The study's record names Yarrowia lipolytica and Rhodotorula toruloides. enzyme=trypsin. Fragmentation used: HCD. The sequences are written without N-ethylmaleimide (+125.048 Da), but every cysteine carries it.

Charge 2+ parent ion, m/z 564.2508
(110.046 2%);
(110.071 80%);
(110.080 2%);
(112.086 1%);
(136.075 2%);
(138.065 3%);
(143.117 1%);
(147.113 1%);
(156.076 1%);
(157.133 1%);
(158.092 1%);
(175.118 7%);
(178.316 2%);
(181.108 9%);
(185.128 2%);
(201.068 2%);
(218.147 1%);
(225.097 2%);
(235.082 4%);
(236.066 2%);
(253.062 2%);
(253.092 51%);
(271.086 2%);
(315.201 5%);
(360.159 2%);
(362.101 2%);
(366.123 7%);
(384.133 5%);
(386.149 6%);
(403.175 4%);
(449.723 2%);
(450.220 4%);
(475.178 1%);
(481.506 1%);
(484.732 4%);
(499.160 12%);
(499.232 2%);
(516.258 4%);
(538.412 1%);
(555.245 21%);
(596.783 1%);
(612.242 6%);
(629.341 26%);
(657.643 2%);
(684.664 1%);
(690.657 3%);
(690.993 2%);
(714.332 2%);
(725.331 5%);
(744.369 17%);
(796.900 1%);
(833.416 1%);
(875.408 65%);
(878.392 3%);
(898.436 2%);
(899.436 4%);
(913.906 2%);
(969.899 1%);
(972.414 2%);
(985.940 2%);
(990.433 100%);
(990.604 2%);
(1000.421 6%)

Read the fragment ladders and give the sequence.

The uncharged mass of the precursor at m/z 564.2508 (2+) is 1126.487 Da.

y ladder from the C-terminus, baseline water + proton = 19.018:
y1 175.118: +156.100 = R
y2 403.175: +228.057 = C(+125.05)
y3 516.258: +113.083 = L/I
y4 629.341: +113.083 = L/I
y5 744.369: +115.028 = D
y6 875.408: +131.039 = M
y7 990.433: +115.025 = D
Subtract the last y ion from the whole peptide (MH+): 137.06 = H

b series, read from the N-terminus, starting from a proton (1.007):
b2 253.092: +252.085 = tentatively D + H, order unknown
b3 384.133: +131.041 = M
b4 499.160: +115.027 = D
b5 612.242: +113.082 = L/I
b6 725.331: +113.089 = L/I
Last b -> MH+ - H2O (whole peptide): 384.15 = tentatively C(+125.05) + R, order unknown

The peptide HDMDLICR is the match, with a theoretical mass of 1126.490 Da. Telling L from I takes more than these masses.

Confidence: very high
Marked peaks:
ion	m/z
imm(H)	110.071
imm(R-17)	112.086
y1-17	158.092
y1	175.118
a2	225.097
b2-18	235.082
b2	253.092
internal MDL	360.159
internal DMD	362.101
b3-18	366.123
b3	384.133
y2-17	386.149
y2	403.175
b4	499.160
y3-17	499.232
y3	516.258
precursor-18^2	555.245
b5	612.242
y4	629.341
b6	725.331
y5	744.369
y6	875.408
y7	990.433